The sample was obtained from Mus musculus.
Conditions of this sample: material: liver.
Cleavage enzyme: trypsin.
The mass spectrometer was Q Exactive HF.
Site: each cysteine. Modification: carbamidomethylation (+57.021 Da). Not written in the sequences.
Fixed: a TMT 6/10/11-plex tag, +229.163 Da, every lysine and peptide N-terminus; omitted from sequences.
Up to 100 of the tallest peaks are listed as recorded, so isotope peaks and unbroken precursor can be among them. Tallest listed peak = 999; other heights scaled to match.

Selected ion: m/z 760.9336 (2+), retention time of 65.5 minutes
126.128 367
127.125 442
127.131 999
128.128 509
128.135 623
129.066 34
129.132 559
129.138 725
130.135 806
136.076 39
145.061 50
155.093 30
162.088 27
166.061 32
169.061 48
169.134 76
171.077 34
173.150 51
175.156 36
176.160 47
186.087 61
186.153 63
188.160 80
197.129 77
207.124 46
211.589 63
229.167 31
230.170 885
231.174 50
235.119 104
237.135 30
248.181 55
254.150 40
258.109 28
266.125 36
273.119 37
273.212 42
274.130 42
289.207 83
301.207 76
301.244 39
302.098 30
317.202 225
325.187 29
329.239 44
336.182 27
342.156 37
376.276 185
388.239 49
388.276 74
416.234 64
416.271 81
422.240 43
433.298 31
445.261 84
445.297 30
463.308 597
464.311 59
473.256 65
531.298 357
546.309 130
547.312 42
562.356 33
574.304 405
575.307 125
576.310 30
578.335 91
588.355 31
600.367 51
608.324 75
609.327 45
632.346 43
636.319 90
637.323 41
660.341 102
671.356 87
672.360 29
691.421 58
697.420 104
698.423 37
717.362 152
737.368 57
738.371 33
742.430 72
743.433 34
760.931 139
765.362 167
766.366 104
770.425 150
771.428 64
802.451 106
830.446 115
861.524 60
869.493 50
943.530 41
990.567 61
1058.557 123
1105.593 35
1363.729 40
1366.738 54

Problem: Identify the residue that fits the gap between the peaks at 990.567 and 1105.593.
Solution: Difference 115.026, in line with aspartate (D) (residue mass 115.027).

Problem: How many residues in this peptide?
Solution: A total of 10 residues.

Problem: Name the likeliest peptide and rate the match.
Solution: SVDEGLLDSK
Estimated probability: 99%
Lower-ranked matches: none close

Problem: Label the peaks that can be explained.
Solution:
126.128: tag reporter
127.125: tag reporter
127.131: tag reporter
128.128: tag reporter
128.135: tag reporter
129.132: tag reporter
129.138: tag reporter
130.135: tag reporter
230.170: tag ion
231.174: tag ion isotope
289.207: a1
302.098: int(DEG)
317.202: b1
376.276: y1
388.276: a2
416.271: b2
445.297: y2-H2O
463.308: y2
464.311: y2 isotope
531.298: b3
578.335: y3
632.346: a4
660.341: b4
691.421: y4
717.362: b5
760.931: precursor(2+)
802.451: a6
830.446: b6
861.524: y6
943.530: b7
990.567: y7
1058.557: b8
1105.593: y8

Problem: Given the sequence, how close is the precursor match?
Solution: Theory gives m/z 760.9322; the error is then +1.8 ppm.

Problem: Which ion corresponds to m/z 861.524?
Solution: You are looking at y6 at m/z 861.524, which corresponds to the last 6 residues (GLLDSK), charge 1+.

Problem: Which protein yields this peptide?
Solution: Guanidino acid hydrolase, mitochondrial (Agmat, A2AS89), residues 214 to 223.